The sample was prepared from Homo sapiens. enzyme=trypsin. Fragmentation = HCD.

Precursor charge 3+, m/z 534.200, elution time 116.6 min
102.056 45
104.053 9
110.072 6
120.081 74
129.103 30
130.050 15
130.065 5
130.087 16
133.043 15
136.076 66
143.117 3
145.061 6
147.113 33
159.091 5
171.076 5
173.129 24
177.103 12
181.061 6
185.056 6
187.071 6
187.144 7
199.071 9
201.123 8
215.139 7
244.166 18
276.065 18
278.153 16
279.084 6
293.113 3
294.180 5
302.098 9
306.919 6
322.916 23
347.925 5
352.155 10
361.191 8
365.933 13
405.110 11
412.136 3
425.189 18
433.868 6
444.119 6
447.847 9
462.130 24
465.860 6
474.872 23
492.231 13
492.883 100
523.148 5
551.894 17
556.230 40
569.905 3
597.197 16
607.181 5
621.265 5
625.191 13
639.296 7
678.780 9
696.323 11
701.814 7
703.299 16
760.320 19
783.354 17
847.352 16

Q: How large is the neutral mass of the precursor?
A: 1599.578 Da, calculated as (m/z − 1.00728) × 3.

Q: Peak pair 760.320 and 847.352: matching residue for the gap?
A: They sit 87.032 apart, and that matches serine (S) (residue mass 87.032).

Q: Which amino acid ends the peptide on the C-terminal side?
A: Lysine, i.e. K.

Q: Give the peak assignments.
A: y1 (147.113) | y2 (278.153) | y3 (425.189) | y4 (556.230) | y5 (703.299) | y5^2+ (352.155) | y6 (760.320) | y7 (847.352) | b2 (276.065) | b3 (405.110) | b4 (462.130) | b5 (625.191) | y1-H2O (129.103) | y1-NH3 (130.087) | y3-CH4SO (361.191) | y4-CH4SO (492.231) | y5-CH4SO (639.296) | y6-CH4SO (696.323) | y7-CH4SO (783.354) | b4-H2O (444.119) | b5-H2O (607.181) | a1 (133.043) | a5 (597.197) | SG internal (145.061) | EG internal (187.071) | MM[+15.9949] internal (279.084) | YE internal (293.113) | DEG internal (302.098) | immonium E (102.056) | immonium M (104.053) | immonium F (120.081) | immonium Y (136.076)

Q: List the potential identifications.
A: C[+57.0215]DEGYESGFMM[+15.9949]MK, probability 90%; else C[+57.0215]DEGYESGFMMM[+15.9949]K, probability 5%

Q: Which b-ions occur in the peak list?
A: b2, b3, b4 and b5.

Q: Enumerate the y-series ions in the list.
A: y1, y2, y3, y4, y5, y6 and y7.

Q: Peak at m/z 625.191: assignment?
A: The peak at m/z 625.191 belongs to b5, i.e. the first 5 residues (CDEGY), charge 1+.

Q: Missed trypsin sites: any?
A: Missed sites: 0.